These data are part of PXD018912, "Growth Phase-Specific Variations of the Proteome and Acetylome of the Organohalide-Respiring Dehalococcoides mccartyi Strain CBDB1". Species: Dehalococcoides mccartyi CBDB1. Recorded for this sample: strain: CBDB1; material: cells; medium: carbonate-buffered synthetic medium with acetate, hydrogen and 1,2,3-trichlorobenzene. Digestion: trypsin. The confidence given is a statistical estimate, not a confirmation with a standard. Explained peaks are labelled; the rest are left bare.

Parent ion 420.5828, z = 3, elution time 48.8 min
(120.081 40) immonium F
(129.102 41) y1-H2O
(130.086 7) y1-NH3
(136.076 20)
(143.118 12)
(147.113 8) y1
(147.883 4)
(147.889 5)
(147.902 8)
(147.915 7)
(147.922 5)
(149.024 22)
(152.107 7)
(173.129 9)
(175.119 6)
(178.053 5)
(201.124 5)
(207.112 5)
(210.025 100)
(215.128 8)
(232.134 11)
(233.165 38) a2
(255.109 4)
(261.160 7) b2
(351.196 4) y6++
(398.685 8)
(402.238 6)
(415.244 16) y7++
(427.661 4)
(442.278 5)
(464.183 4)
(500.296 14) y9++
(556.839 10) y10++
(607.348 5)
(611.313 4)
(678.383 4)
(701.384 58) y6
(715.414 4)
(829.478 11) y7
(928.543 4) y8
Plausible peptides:
- FLAVKPENTLK [high]
Modified residues: none
Theoretical neutral mass: 1258.7285 Da
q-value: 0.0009
From protein: Proline--tRNA ligase (proS, Q3ZZD0)
Location: 268-278
Species: Dehalococcoides mccartyi